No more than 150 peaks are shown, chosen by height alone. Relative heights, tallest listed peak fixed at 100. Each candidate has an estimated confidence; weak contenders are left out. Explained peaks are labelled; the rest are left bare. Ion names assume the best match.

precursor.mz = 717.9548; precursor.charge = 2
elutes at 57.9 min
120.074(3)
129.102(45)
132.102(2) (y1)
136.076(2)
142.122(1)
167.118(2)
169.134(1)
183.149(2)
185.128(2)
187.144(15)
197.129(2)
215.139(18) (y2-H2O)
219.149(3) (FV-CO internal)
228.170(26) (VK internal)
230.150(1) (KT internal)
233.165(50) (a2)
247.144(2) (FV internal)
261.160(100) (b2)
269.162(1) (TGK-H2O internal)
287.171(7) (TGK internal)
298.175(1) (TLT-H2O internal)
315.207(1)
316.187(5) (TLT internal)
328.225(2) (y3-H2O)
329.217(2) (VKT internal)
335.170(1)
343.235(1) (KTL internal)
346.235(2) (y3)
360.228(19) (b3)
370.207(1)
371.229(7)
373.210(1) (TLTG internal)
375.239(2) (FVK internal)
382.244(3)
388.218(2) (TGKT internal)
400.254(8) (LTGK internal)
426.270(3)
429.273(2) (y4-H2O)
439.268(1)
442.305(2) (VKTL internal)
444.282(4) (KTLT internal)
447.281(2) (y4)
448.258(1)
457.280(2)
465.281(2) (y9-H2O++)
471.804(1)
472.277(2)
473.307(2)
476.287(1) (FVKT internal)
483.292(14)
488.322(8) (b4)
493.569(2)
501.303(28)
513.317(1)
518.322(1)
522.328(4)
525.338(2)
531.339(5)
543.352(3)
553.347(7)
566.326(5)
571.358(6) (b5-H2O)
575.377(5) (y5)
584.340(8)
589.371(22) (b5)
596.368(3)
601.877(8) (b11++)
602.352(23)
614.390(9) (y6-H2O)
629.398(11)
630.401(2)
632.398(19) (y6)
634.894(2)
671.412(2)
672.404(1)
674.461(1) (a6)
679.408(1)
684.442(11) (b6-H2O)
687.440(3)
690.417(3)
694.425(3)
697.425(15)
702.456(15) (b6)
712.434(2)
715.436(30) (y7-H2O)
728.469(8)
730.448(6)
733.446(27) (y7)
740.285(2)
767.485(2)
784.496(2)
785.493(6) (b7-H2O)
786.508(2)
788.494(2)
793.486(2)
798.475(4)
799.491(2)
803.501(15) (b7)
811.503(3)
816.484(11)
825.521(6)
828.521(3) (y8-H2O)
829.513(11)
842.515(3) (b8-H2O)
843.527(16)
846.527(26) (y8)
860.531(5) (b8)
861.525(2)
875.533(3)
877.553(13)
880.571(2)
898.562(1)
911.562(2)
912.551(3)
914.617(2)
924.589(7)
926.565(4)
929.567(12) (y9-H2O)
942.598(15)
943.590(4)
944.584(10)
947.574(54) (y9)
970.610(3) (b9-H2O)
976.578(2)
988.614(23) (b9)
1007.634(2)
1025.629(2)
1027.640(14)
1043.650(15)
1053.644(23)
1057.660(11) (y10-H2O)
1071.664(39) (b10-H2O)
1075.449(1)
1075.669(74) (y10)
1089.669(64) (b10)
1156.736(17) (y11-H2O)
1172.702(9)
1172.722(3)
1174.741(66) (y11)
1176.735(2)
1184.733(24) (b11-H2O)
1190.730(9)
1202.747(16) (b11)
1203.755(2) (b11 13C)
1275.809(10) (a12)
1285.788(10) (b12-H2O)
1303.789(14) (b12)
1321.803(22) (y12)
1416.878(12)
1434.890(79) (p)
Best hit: IFVKTLTGKTITL
Confidence: 99%
Close rivals: none close
Modified residues: none
Elemental formula: C68H119N15O18
Monoisotopic mass: 1433.8858 Da
Precursor error: +6.5 ppm
Matched intensity: 68%
Measured neutral mass: 1433.895 Da
Order not shown by the fragments: none

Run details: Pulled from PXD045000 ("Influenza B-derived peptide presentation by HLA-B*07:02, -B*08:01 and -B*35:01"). The sample analysed here came from Homo sapiens. Sample conditions: strain: C1R.B*35:01; material: B-lymphoblastoid cells; genotype: transfected with HLA-B*35:01; treatment: uninfected; extract: HLA class I peptides immunopurified with W6/32 antibody; fraction: pool 4. There was no protease digestion in this experiment. Instrument of acquisition: Q Exactive.